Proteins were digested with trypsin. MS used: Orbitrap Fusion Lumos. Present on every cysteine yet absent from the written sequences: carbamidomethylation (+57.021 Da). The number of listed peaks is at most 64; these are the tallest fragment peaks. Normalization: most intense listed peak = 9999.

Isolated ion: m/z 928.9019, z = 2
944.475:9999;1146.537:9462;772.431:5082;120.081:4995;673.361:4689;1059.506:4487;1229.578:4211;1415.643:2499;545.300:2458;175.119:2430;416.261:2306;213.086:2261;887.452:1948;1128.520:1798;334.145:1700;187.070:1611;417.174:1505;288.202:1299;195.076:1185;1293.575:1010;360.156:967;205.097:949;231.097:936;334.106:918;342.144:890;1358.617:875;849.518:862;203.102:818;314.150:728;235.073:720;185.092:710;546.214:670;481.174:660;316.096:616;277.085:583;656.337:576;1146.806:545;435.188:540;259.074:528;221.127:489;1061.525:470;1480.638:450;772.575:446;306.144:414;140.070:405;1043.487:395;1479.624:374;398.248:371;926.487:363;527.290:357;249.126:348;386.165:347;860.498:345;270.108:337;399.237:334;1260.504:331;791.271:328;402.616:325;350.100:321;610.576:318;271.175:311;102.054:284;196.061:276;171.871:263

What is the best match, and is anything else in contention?
  ETFGEM(+15.99)SDGDVQEQLR, 0.99

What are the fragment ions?
102.054: a1, 120.081: imm F, 175.119: y1, 187.070: internal GE, 203.102: a2, 205.097: internal FG, 213.086: b2-H2O, 231.097: b2, 235.073: internal M(+15.99)S, 259.074: internal EM(+15.99)-H2O, 271.175: y2-NH3, 277.085: internal EM(+15.99), 288.202: y2, 306.144: internal TFG, 316.096: internal GEM(+15.99)-H2O, 334.106: internal GEM(+15.99), 350.100: internal M(+15.99)SD, 360.156: b3-H2O, 386.165: internal QEQ, 398.248: y3-H2O, 399.237: y3-NH3, 416.261: y3, 417.174: b4-H2O, 435.188: b4, 481.174: internal FGEM(+15.99), 527.290: y4-H2O, 545.300: y4, 546.214: b5-H2O, 656.337: y5-NH3, 673.361: y5, 772.431: y6, 887.452: y7, 944.475: y8, 1059.506: y9, 1128.520: y10-H2O, 1146.537: y10, 1229.578: y11-CH4SO, 1293.575: y11, 1358.617: y12-CH4SO, 1415.643: y13-CH4SO, 1479.624: y13, 1480.638: y13 M+1

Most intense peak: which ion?
Identity of m/z 944.475: y8 - the last 8 residues (GDVQEQLR), charge 1+.

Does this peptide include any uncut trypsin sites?
No site was missed.

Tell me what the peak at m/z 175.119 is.
The ion y1 gives the peak at m/z 175.119; it corresponds to the last residue (R), charge 1+.